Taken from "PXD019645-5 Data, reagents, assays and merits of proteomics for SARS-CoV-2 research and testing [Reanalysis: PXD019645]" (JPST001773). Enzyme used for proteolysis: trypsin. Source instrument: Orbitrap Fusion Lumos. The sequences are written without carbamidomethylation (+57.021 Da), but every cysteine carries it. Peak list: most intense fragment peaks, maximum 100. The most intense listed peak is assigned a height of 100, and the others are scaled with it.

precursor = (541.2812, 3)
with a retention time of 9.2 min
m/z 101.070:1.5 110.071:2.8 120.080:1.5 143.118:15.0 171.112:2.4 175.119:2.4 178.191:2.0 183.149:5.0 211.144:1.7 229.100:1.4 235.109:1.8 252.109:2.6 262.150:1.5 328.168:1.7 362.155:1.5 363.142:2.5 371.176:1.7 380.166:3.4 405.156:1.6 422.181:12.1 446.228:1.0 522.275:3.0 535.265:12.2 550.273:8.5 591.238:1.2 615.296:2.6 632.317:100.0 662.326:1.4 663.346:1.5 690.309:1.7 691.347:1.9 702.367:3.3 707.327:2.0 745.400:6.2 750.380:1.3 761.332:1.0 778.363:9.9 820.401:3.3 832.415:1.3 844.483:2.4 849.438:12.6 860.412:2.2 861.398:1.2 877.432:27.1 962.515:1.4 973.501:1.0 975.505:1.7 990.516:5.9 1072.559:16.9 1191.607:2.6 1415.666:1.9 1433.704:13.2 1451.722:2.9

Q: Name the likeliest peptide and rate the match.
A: GLQNHPMVLPICSR, secure, 99%

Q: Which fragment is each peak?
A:
m/z 175.119: y1
m/z 262.150: y2
m/z 422.181: y3
m/z 535.265: y4
m/z 632.317: y5
m/z 745.400: y6
m/z 975.505: y8
m/z 1072.559: y9
m/z 1451.722: y12
m/z 171.112: b2
m/z 550.273: b5
m/z 778.363: b7
m/z 877.432: b8
m/z 990.516: b9
m/z 405.156: y3-NH3
m/z 615.296: y5-NH3
m/z 1191.607: y10-H2O
m/z 1433.704: y12-H2O
m/z 761.332: b7-NH3
m/z 860.412: b8-NH3
m/z 143.118: a2
m/z 522.275: a5
m/z 849.438: a8
m/z 183.149: internal LP-CO
m/z 211.144: internal LP
m/z 229.100: internal PM
m/z 252.109: internal NH
m/z 328.168: internal PMV
m/z 371.176: internal PIC
m/z 380.166: internal QNH
m/z 101.070: immonium Q
m/z 110.071: immonium H

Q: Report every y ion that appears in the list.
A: y1, y2, y3, y4, y5, y6, y8, y9 and y12.